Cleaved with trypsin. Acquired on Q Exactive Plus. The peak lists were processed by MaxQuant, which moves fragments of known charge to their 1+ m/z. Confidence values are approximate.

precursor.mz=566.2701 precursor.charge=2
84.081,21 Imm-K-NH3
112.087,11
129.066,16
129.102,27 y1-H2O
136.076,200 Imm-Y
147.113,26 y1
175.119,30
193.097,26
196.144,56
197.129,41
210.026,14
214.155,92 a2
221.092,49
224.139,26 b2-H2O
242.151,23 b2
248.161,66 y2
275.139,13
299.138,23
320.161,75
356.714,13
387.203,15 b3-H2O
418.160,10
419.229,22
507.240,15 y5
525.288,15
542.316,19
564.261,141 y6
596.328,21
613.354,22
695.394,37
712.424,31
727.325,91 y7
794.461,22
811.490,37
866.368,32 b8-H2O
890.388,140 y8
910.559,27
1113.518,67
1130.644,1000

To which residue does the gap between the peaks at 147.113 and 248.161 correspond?
Gap: 101.048 | Match: threonine (T) | Residue mass: 101.048

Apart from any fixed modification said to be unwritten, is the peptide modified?
No, there is none to report.

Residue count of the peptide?
Number of residues: 10.

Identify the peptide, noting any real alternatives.
QIYYGGSDTK
Assignment confidence: 99%
Not ruled out: none in contention

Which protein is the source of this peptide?
DUF4876 domain-containing protein (SAMN05444388_10946, A0A1M5RXL0), residues 145 to 154 (not unique: other genes encoding it, 1).

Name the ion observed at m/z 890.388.
m/z 890.388 is y8: the last 8 residues (YYGGSDTK), charge 1+.